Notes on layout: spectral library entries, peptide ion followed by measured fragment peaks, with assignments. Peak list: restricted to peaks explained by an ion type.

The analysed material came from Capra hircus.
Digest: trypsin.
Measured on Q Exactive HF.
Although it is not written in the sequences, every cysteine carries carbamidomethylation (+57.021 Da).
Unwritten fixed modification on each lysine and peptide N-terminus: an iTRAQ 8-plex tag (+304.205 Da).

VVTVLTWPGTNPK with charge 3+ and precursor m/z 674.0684
{155.081, 13} "int(PG)"
{159.091, 100} "imm(W)"
{274.690, 15} "y2(2+)"
{305.210, 22} "whole tag"
{404.277, 42} "b1"
{451.316, 30} "y1"
{503.348, 30} "b2"
{548.366, 56} "y2"
{586.382, 19} "b3-H2O"
{604.391, 37} "b3"
{703.459, 33} "b4"
{816.543, 13} "b5"
{899.579, 28} "b6-H2O"
Assignment confidence: very strong, 99%

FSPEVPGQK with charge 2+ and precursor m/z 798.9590
{101.071, 7} "imm(Q)"
{283.141, 20} "int(PGQ)"
{305.209, 30} "whole tag"
{314.135, 12} "int(SPE)"
{326.170, 7} "int(PEV)"
{424.283, 32} "a1"
{451.316, 42} "y1"
{452.275, 79} "b1"
{521.298, 26} "b2-H2O"
{539.310, 45} "b2"
{636.396, 11} "y3"
{716.427, 5} "y4-NH3"
{733.447, 100} "y4"
{765.404, 55} "b4"
{832.518, 10} "y5"
{836.480, 19} "a5"
{837.478, 20} "a5 13C"
{864.470, 22} "b5"
{1058.614, 9} "y7"
Assignment confidence: very strong, 99%

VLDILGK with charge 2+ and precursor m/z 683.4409
{305.208, 41} "whole tag"
{376.283, 21} "a1"
{404.278, 98} "b1"
{451.315, 57} "y1"
{508.335, 36} "y2"
{517.363, 16} "b2"
{621.425, 20} "y3"
{632.390, 100} "b3"
{734.499, 18} "y4"
{745.469, 22} "b4"
{849.533, 9} "y5"
{858.567, 11} "b5"
{915.586, 5} "b6"
{962.612, 22} "y6"
Assignment confidence: strong, 90%

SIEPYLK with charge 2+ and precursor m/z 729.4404
{102.055, 4} "imm(E)"
{136.076, 20} "imm(Y)"
{233.129, 22} "int(PY-CO)"
{261.123, 23} "int(PY)"
{364.244, 10} "a1"
{392.241, 87} "b1"
{451.314, 62} "y1"
{477.331, 23} "a2"
{487.314, 22} "b2-H2O"
{505.326, 37} "b2"
{564.398, 26} "y2"
{606.372, 23} "a3"
{616.352, 11} "b3-H2O"
{634.367, 100} "b3"
{727.463, 10} "y3"
{731.421, 8} "b4"
{824.514, 64} "y4"
{866.489, 16} "a5"
{894.483, 30} "b5"
{979.575, 7} "a6"
{1007.566, 10} "b6"
{1066.639, 5} "y6"
Assignment confidence: very strong, 99%

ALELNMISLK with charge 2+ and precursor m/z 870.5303
{104.053, 8} "imm(M)"
{305.208, 25} "whole tag"
{348.252, 13} "a1"
{376.246, 100} "b1"
{451.315, 42} "y1"
{461.332, 12} "a2"
{489.329, 32} "b2"
{590.376, 18} "a3"
{618.372, 56} "b3"
{651.428, 17} "y3"
{731.456, 28} "b4"
{845.496, 65} "b5"
{976.539, 28} "b6"
Assignment confidence: very strong, 99%

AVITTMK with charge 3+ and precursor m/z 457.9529
{104.053, 17} "imm(M)"
{305.208, 9} "whole tag"
{348.252, 4} "a1"
{376.246, 100} "b1"
{447.320, 15} "a2"
{451.314, 43} "y1"
{475.314, 84} "b2"
{560.403, 3} "a3"
{582.353, 15} "y2"
{588.398, 15} "b3"
{671.431, 8} "b4-H2O"
{683.405, 7} "y3"
{689.441, 2} "b4"
{772.479, 2} "b5-H2O"
{784.454, 3} "y4"
Assignment confidence: very strong, 99%